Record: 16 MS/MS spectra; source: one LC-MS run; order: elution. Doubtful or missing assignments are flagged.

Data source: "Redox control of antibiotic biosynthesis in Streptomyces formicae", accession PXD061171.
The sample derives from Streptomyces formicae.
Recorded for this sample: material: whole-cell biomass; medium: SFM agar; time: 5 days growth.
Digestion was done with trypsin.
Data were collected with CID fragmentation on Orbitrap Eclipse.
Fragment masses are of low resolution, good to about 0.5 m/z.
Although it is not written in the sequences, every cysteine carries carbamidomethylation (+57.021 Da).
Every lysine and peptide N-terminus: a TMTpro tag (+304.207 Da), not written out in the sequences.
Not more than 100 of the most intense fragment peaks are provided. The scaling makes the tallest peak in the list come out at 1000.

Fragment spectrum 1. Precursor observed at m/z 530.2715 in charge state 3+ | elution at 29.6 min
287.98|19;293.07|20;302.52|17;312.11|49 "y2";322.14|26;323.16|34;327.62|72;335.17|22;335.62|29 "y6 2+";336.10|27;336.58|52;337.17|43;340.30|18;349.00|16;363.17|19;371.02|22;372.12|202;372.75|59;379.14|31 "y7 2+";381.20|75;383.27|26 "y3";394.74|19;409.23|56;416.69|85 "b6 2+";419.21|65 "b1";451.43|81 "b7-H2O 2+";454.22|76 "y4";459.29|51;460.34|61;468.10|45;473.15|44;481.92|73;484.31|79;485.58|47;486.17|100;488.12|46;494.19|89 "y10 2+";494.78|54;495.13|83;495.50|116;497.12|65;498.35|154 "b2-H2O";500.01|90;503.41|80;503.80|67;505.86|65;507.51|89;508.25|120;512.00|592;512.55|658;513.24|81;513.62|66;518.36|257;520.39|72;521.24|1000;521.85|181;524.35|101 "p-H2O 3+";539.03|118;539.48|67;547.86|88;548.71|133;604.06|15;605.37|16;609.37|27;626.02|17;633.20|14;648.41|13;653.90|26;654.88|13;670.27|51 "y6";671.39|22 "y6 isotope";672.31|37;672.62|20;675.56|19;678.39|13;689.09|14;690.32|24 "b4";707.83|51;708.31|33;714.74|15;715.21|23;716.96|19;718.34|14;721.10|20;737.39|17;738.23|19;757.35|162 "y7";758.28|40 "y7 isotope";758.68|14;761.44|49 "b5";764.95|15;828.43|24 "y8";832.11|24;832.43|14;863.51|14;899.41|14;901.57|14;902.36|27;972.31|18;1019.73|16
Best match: NPSSAASSEAAHR (0.90)
PTMs: only the fixed ones
Explained intensity: 16%
Stretches of unproven order: P2-S3, S8-E9, H12-R13

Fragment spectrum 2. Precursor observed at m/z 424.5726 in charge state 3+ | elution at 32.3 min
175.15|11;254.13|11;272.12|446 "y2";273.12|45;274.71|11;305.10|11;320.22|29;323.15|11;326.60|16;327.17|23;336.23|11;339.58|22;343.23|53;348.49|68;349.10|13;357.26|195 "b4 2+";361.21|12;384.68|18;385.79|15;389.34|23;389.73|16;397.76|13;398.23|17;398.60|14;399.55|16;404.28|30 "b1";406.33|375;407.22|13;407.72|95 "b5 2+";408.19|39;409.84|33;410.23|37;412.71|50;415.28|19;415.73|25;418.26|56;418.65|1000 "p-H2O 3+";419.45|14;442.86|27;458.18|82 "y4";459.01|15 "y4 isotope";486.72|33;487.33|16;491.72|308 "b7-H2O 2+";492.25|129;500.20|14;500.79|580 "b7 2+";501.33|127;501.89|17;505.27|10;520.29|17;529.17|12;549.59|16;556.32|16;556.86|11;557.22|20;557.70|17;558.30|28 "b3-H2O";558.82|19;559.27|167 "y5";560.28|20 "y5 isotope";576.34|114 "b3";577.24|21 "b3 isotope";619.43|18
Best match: VTAHTGEPR (0.99)
PTMs: only the fixed ones
Explained intensity: 65%
Stretches of unproven order: T2-A3, G6-E7, P8-R9

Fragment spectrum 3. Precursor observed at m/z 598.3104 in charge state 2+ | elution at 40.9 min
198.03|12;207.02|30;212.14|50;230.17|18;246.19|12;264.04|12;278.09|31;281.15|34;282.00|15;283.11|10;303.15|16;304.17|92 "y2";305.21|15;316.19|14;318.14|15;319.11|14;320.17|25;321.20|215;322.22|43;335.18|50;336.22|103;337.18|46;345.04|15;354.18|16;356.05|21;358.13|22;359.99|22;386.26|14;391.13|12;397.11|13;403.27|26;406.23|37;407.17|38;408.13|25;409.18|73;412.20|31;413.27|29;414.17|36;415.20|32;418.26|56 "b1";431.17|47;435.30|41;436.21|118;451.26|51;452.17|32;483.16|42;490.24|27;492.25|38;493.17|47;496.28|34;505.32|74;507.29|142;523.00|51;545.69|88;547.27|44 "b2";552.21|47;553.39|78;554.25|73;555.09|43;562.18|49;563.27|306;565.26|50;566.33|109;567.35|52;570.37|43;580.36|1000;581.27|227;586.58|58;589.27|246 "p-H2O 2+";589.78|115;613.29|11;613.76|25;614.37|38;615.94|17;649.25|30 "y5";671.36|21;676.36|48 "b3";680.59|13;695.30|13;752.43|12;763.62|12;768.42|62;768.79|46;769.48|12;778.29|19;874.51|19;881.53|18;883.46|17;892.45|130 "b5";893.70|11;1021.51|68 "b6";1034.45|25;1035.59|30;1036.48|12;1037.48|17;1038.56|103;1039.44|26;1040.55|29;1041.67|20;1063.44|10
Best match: LEESEER (0.90)
PTMs: only the fixed ones
Explained intensity: 13%
Stretches of unproven order: S4-E5

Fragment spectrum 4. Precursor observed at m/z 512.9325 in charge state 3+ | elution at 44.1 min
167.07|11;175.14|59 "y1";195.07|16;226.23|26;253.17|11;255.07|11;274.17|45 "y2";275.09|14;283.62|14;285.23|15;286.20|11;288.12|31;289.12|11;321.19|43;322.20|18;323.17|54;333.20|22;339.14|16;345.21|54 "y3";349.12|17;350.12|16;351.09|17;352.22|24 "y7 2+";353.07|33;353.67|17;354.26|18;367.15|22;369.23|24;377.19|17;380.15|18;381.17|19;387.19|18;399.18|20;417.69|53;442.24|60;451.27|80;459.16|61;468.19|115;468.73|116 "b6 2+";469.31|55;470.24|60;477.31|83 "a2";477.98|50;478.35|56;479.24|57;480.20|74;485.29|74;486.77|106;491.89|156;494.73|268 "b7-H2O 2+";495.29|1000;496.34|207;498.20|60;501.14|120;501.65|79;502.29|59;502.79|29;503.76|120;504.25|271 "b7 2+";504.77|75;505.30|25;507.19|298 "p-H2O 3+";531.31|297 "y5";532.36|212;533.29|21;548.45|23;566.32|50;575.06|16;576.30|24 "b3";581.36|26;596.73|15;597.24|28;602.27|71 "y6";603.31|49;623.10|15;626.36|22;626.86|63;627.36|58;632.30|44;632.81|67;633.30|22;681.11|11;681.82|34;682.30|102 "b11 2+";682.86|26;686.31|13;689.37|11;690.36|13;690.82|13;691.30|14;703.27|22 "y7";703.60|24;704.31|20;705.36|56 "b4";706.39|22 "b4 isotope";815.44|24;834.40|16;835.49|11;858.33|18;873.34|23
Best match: AEAEETAGEAVR (0.90)
PTMs: only the fixed ones
Explained intensity: 29%
Stretches of unproven order: A1-A3, G8-E9

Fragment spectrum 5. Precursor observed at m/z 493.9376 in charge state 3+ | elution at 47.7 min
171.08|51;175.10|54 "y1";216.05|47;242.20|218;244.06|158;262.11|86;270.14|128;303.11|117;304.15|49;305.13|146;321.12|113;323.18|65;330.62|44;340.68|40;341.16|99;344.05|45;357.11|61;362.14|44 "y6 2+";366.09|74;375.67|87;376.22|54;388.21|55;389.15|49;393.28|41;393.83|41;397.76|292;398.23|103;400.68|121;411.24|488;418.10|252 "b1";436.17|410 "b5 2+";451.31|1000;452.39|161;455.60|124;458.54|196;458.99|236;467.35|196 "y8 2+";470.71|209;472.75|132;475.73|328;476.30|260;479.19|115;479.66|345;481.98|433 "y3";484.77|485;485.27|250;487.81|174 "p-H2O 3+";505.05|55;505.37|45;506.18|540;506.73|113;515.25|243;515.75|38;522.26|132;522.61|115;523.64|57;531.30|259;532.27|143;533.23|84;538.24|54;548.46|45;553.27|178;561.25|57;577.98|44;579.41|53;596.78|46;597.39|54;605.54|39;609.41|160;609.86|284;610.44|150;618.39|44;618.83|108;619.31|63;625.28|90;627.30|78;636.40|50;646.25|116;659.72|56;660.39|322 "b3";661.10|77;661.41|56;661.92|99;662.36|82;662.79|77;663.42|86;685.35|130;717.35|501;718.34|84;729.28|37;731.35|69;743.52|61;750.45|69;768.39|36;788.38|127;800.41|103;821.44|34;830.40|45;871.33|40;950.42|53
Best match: LEIPLGAM(+15.99)CR (0.90)
PTMs: oxidation on M8
Explained intensity: 13%
Stretches of unproven order: G6-A7, M8-C9

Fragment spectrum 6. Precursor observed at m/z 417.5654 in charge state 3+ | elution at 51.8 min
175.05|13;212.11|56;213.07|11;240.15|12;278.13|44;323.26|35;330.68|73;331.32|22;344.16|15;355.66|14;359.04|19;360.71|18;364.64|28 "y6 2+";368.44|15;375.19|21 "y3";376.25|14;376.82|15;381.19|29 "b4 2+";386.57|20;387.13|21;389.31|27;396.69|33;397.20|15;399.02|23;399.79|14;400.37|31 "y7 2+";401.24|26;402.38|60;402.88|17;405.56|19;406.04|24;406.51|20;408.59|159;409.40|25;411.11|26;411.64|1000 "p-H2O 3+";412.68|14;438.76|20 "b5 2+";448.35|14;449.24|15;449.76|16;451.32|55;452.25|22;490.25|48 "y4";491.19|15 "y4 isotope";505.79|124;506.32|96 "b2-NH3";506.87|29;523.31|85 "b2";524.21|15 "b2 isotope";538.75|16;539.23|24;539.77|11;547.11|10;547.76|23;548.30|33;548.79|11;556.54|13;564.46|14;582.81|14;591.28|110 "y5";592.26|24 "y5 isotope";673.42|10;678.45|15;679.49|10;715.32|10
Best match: FAHTDLSR (0.99)
PTMs: only the fixed ones
Explained intensity: 52%
Stretches of unproven order: L6-R8

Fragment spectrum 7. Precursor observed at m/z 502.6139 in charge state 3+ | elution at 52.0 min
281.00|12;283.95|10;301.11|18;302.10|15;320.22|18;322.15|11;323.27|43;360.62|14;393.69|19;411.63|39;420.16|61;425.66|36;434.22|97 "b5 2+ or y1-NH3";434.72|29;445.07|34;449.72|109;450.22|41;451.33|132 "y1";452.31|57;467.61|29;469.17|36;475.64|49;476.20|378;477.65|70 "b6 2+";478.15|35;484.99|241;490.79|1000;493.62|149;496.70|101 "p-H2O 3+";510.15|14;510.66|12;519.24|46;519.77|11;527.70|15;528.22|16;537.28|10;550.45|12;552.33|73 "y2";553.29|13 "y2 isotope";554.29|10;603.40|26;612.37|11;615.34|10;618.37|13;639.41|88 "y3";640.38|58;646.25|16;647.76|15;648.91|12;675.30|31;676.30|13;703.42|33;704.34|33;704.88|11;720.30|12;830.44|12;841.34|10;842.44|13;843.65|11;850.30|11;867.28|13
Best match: M(+15.99)PNGFSTK (0.99)
PTMs: oxidation on M1
Explained intensity: 16%
Stretches of unproven order: M1-F5

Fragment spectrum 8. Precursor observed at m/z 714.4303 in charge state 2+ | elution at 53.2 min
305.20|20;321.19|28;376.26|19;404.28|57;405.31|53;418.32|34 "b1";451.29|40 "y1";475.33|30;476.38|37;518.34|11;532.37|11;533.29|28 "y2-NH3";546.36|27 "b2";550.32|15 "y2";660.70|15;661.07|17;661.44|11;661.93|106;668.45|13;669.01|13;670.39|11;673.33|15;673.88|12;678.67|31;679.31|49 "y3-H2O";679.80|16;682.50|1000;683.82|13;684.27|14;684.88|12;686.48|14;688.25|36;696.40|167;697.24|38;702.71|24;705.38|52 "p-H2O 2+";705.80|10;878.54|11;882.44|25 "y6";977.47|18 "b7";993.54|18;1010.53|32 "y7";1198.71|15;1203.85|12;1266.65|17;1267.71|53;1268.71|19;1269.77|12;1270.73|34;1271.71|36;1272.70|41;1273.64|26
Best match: LQGGAM(+15.99)VK (0.90)
PTMs: oxidation on M6
Explained intensity: 13%
Stretches of unproven order: G3-M6

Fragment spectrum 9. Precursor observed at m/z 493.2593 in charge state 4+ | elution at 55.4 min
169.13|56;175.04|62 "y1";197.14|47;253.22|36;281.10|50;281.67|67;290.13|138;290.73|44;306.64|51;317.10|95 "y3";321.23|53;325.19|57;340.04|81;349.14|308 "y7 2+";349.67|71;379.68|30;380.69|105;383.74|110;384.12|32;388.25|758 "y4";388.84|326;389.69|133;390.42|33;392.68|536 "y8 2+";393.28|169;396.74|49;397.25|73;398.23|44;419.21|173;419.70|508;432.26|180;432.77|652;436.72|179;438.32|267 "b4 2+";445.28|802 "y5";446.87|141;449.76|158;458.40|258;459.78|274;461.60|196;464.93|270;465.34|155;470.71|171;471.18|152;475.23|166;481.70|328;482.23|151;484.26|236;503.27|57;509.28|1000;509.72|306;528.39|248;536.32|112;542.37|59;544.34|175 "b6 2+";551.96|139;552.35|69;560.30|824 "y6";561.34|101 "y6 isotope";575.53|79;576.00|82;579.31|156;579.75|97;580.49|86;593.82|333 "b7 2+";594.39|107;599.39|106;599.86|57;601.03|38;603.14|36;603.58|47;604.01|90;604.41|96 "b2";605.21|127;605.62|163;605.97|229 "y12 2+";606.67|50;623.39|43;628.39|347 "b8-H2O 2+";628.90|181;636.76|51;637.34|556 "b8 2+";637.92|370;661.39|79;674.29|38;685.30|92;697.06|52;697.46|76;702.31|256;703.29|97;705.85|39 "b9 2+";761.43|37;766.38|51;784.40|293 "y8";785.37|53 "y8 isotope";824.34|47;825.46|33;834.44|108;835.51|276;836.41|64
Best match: LWRDDPVSHDGAAAR (0.99)
PTMs: only the fixed ones
Explained intensity: 34%
Stretches of unproven order: L1-W2, D5-P6

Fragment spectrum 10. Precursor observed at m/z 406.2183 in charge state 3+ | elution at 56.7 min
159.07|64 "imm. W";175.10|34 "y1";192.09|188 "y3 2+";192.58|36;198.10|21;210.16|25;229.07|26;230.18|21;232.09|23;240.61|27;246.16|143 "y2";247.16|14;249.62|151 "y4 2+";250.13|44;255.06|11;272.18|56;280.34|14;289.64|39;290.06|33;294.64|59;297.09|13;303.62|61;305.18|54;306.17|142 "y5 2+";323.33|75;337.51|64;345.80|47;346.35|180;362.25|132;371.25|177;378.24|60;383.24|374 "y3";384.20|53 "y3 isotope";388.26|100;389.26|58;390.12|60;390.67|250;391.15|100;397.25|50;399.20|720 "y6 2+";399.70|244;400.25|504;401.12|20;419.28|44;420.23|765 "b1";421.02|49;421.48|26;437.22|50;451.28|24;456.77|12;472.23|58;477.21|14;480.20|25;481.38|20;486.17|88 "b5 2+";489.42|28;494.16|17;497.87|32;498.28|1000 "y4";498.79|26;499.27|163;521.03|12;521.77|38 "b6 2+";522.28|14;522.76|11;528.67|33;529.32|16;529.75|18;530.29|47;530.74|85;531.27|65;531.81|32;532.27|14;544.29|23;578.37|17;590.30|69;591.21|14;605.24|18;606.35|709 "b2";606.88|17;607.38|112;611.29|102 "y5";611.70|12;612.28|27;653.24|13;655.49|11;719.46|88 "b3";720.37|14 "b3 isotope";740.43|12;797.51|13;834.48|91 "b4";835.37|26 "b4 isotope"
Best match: DWLDHAR (0.99)
PTMs: only the fixed ones
Explained intensity: 55%
Stretches of unproven order: none

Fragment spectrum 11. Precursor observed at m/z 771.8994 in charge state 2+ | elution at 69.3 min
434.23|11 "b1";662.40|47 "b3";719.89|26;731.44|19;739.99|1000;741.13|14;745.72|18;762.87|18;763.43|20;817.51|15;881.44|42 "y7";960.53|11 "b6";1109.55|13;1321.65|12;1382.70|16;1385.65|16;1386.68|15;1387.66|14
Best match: EIDNALNFM(+15.99)R (0.90)
PTMs: oxidation on M9
Explained intensity: 8%
Stretches of unproven order: I2-D3, N4-L6, N7-R10

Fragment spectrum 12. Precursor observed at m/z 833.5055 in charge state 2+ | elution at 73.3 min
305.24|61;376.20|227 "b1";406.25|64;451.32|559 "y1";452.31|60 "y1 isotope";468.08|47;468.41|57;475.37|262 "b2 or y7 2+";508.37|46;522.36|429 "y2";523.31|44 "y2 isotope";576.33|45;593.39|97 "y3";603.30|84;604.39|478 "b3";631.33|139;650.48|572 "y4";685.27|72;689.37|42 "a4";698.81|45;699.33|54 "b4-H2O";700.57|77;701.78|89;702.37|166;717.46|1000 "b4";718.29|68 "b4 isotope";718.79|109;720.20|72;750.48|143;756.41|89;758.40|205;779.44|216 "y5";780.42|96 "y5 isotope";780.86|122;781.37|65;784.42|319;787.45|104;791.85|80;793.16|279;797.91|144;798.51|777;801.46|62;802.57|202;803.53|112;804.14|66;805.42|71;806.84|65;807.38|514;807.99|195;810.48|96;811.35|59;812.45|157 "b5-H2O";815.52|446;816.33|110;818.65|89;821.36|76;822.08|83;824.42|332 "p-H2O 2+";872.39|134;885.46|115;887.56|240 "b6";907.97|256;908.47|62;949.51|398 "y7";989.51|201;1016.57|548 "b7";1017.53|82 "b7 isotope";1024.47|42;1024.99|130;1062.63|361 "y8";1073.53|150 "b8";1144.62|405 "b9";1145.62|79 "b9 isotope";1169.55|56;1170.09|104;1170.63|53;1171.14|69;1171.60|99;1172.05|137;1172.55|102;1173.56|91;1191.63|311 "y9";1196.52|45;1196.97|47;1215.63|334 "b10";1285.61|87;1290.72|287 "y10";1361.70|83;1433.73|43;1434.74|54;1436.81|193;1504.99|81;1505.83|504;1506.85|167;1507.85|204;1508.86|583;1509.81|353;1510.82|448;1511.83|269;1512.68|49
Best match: AVELLGEGAAK (0.99)
PTMs: only the fixed ones
Explained intensity: 43%
Stretches of unproven order: L5-G6

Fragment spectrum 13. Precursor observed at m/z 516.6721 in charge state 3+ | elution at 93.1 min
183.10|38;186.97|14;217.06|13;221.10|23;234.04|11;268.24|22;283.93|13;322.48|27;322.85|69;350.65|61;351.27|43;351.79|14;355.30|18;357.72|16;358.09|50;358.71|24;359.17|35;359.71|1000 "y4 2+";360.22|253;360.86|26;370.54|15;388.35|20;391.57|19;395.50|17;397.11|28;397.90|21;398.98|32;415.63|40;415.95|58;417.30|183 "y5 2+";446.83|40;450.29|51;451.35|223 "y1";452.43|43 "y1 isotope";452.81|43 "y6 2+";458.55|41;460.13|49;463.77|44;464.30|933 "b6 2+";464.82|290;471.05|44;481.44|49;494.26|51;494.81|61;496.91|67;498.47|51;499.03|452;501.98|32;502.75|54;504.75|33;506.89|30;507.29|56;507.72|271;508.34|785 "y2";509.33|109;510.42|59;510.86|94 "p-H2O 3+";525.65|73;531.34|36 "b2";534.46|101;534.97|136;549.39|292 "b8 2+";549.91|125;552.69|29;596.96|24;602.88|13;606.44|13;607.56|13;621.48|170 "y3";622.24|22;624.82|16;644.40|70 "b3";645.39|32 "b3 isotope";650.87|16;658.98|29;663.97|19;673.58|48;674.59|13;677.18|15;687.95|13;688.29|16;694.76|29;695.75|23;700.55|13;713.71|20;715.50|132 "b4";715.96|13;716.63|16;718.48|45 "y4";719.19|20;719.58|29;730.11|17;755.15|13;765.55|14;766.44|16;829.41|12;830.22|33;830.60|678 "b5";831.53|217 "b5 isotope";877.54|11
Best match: LLIADPLGK (0.99)
PTMs: only the fixed ones
Explained intensity: 56%
Stretches of unproven order: L1-L2

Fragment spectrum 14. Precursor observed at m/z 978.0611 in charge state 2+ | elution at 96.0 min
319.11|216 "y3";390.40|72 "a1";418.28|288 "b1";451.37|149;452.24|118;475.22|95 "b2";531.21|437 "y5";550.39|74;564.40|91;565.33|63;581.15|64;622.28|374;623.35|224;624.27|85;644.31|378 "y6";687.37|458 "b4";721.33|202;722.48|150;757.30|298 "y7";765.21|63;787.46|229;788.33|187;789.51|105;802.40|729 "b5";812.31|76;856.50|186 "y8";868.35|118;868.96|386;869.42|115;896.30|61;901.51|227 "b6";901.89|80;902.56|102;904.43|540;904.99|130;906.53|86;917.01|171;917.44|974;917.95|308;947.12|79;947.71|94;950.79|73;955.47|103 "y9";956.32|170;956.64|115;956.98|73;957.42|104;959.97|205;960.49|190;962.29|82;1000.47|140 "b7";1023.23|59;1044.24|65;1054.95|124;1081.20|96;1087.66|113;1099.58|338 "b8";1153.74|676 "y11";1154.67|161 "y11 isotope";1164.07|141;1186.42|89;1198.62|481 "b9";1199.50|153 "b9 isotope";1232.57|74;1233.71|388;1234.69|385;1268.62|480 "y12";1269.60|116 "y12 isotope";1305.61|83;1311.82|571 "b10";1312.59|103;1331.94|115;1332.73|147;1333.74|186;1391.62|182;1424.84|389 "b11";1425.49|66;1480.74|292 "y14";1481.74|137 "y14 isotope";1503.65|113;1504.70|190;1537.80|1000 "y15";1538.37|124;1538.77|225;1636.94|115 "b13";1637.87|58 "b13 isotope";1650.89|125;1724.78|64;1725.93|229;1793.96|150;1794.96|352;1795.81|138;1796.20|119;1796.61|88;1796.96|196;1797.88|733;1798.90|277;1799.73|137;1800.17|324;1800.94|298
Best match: LGPDDVVVVLLPDSGR (0.99)
PTMs: only the fixed ones
Explained intensity: 40%
Stretches of unproven order: P3-D4, P12-D13, S14-R16

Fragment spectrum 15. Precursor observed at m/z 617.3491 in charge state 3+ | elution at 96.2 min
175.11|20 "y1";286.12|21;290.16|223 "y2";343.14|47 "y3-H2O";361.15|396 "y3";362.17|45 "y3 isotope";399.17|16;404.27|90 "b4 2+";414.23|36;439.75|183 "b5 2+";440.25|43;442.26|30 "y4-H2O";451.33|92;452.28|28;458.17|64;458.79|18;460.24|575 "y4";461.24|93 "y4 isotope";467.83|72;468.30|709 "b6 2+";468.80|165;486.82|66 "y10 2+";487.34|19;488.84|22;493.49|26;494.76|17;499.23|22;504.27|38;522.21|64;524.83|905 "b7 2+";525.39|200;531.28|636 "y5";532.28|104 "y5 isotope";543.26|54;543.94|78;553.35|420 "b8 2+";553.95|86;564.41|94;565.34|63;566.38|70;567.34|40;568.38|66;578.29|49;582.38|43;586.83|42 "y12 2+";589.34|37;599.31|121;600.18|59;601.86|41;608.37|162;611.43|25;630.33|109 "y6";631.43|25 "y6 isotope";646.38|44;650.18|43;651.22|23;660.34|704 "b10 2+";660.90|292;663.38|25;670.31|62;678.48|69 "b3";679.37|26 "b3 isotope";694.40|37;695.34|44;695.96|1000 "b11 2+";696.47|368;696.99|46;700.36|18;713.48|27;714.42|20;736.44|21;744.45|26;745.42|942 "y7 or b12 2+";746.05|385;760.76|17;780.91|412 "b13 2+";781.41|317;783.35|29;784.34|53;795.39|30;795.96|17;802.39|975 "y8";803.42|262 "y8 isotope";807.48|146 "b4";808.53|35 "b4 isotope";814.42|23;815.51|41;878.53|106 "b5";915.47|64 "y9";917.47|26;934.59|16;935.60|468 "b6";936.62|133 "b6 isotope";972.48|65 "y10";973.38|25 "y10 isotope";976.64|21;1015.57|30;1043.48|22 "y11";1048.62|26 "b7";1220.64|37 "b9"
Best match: FLLEAGLGDVAVADR (0.65); or FLLEAGIGDVAVADR (0.30)
Mass alone cannot separate the I and L versions.

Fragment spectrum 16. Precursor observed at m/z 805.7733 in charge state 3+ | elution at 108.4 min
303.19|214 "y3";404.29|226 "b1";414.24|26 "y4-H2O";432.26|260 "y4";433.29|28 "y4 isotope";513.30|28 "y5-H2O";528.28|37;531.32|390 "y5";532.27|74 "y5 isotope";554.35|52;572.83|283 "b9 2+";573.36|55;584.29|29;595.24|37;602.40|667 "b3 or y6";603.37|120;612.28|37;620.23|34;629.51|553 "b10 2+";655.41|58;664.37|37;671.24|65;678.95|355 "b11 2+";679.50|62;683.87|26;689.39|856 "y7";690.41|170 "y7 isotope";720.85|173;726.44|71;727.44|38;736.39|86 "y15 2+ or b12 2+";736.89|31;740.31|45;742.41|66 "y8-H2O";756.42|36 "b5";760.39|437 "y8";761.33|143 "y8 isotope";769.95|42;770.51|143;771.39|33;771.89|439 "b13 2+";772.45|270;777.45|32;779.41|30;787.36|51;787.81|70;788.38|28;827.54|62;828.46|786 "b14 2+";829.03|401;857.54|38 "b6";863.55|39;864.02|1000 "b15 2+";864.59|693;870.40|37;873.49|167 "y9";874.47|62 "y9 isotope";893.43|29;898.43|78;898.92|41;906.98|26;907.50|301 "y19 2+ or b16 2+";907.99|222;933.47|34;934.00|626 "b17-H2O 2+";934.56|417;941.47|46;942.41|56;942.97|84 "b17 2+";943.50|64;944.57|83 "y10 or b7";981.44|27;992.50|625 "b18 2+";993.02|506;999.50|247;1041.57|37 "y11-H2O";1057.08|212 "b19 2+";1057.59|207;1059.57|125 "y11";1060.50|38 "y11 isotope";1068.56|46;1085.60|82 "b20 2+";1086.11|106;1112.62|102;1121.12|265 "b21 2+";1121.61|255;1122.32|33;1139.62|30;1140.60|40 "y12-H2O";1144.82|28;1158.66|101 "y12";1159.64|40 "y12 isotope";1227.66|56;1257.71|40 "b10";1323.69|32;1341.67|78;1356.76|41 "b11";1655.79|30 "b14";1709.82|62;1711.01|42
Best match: VPTPGTSEAIVDAIASAVEGAR (0.99)
PTMs: only the fixed ones
Explained intensity: 64%
Stretches of unproven order: P2-G5, S7-A9, D12-A13, S16-A17